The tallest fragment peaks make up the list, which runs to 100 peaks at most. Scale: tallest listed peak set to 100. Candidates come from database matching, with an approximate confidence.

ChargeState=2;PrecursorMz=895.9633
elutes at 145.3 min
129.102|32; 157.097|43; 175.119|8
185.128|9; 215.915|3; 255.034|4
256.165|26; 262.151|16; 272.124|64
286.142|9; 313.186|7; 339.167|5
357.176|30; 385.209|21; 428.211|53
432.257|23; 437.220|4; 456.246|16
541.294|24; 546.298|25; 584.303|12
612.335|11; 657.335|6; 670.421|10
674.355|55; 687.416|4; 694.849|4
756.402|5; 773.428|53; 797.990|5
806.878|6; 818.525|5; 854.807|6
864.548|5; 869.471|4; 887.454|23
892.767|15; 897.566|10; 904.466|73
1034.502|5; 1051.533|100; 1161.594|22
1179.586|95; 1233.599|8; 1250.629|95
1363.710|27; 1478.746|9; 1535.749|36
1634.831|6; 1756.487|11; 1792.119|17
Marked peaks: y1 = 175.119, y2 = 262.151, y4 = 432.257, y5 = 546.298, y6 = 674.355, y7 = 773.428, y8 = 904.466, y9 = 1051.533, y10 = 1179.586, y11 = 1250.629, y12 = 1363.710, y13 = 1478.746, y14 = 1535.749, y15 = 1634.831, b1 = 157.097, b2 = 256.165, b3 = 313.186, b4 = 428.211, b5 = 541.294, b6 = 612.335, b8 = 887.454, y6-NH3 = 657.335, y7-NH3 = 756.402, y9-NH3 = 1034.502, y10-H2O = 1161.594, y11-NH3 = 1233.599, a1 = 129.102, LA internal = 185.128, VGD internal = 272.124, GDLA internal = 357.176, VGDL internal = 385.209
Proposed peptide: [Carbamyl]-IVGDLAQFMVQNGLSR
Chance of being right: 0.90
PTMs: carbamylation on the N-terminus
Monoisotopic mass: 1789.9145 Da
Error: -1.4 ppm
Share of listed intensity explained: 87%
Backbone bonds with an ion: 14 of 15
Protein match: Pyruvate carboxylase, mitochondrial (Pc, P52873)
Residues: 913-928
Protein's organism: Rattus norvegicus
Neutral mass: 1789.912 Da
Stretches of unproven order: G13-L14

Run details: Sample: Rattus norvegicus. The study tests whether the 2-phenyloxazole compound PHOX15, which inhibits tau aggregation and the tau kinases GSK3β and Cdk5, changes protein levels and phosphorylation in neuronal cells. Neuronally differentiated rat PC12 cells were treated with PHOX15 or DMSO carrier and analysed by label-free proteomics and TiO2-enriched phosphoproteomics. Peptides were generated by digestion with trypsin. The measurements were made on Q Exactive.